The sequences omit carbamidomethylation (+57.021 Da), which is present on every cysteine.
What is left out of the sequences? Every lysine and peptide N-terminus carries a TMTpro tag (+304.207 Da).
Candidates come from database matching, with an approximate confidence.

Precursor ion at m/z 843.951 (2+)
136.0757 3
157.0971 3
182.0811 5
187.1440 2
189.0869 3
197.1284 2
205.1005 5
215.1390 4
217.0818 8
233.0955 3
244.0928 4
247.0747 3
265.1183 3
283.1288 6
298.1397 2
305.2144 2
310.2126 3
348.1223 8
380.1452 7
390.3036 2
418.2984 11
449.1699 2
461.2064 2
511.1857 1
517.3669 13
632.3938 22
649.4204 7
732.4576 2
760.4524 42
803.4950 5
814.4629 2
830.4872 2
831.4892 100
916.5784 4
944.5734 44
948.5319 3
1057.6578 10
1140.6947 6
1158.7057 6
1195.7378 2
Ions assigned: Imm-Y (136.0757), y1 (182.0811), internal LT-CO (187.1440), internal DT-CO (189.0869), internal LT-H2O (197.1284), internal TM-CO (205.1005), internal LT (215.1390), internal DT (217.0818), internal TM (233.0955), internal DQ (244.0928), internal MD (247.0747), y2-H2O (265.1183), y2 (283.1288), intact tag (305.2144), internal TMD (348.1223), y3-H2O (380.1452), a1 (390.3036), b1 (418.2984), internal TMDT (449.1699), internal LTMD (461.2064), y4-H2O (511.1857), b2 (517.3669), b3 (632.3938), a4 (732.4576), b4 (760.4524), a5 (803.4950), b5-NH3 (814.4629), b5 (831.4892), a6 (916.5784), b6 (944.5734), b7 (1057.6578), b8-H2O (1140.6947), b8 (1158.7057)
ID: LVDQALLTMDTY (near certain, 99%)
Calculated monoisotopic mass: 1685.8871 Da
Cleavages seen: 10 of 11
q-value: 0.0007
Source protein: Myc box-dependent-interacting protein 1 (Bin1, O08839)
Measured neutral mass: 1685.887 Da
Termini: one end was not made by the enzyme
Order taken from the database: M9-D10

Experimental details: Source species: Rattus norvegicus. Conditions of this sample: material: hippocampus; time: aged (70 weeks old at start); tmt mix: ethanol gavage and water gavage rats; fraction: 2. The protease used was trypsin. Measured on Q Exactive HF.